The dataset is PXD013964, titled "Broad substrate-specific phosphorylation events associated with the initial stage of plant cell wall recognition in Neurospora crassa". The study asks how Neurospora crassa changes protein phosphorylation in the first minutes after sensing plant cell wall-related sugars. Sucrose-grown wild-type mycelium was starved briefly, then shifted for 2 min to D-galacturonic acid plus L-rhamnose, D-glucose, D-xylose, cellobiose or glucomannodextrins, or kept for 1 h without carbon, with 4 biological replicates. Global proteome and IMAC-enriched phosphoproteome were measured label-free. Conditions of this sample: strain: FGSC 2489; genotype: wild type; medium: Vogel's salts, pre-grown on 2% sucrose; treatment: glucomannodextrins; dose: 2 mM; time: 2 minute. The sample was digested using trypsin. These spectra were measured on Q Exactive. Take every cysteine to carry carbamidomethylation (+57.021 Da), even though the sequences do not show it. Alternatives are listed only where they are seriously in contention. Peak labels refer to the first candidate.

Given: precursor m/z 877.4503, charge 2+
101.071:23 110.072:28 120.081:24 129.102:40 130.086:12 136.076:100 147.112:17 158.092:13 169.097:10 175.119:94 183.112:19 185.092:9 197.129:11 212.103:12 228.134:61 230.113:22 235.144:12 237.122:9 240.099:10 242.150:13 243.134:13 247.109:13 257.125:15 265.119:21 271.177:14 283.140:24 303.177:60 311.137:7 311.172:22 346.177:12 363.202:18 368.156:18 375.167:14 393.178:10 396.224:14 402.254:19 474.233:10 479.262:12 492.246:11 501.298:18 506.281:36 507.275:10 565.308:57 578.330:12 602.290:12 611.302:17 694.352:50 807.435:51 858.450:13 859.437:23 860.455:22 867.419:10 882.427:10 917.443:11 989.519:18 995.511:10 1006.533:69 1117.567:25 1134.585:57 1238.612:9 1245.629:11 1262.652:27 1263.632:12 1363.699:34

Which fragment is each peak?
mz,ion
175.119,y1 +R
303.177,y3 +GA
565.308,y5 +YV
694.352,y6 +E
807.435,y7 +L
1006.533,y9 +QA
1134.585,y10 +Q
1262.652,y11 +Q
1363.699,y12 +T
228.134,b3 +AGV
492.246,b5 +YT
158.092,y1-NH3
860.455,y8-H2O
1117.567,y10-NH3
1245.629,y11-NH3
474.233,b5-H2O
602.290,b6-H2O
101.071,a2
212.103,TQ-H2O internal
230.113,TQ internal
237.122,YT-CO internal
243.134,LE internal
247.109,YT-H2O internal
257.125,QQ internal
265.119,YT internal
375.167,YTQ-H2O internal
393.178,YTQ internal
136.076,imm Y

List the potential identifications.
AGVYTQQQALEYVGAR [0.99]

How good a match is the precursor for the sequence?
We calculate m/z 877.4470, so the error is +3.7 ppm.

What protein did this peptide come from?
DNA-directed RNA polymerase subunit beta (NCU01772, Q1K5Q5), residues 285 to 300.